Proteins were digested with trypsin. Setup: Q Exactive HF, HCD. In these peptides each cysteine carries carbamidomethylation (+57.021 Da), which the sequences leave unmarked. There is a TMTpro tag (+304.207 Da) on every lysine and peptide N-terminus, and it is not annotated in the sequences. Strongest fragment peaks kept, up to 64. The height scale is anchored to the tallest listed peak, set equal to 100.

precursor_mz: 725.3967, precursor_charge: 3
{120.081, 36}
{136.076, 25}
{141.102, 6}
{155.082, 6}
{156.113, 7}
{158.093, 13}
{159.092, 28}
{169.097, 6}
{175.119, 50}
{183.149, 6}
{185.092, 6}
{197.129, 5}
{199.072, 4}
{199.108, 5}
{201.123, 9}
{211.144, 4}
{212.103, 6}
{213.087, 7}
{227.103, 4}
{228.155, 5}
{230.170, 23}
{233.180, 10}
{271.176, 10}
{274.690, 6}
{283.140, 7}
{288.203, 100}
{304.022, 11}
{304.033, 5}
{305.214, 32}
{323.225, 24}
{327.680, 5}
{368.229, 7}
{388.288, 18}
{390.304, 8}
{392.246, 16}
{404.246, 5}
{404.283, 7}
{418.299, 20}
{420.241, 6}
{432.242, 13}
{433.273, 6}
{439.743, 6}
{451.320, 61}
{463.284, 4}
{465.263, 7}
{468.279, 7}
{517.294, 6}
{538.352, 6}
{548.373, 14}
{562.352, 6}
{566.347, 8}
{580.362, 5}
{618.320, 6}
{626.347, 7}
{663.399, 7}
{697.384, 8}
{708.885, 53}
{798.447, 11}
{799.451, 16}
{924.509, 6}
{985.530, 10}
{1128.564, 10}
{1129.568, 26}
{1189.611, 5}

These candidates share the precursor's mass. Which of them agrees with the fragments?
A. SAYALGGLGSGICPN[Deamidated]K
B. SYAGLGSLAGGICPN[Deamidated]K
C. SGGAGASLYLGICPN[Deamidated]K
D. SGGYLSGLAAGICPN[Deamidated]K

Choice A (SAYALGGLGSGICPN[Deamidated]K). Matched b and y fragment ions: 8 for A, 5 for B, 4 for C and 4 for D.

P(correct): 99%
Fragment matches: 136.076: immonium Y | 305.214: cleaved tag | 392.246: b1 | 451.320: y1 | 463.284: b2 | 566.347: y2 | 626.347: b3 | 663.399: y3 | 697.384: b4 | 924.509: b7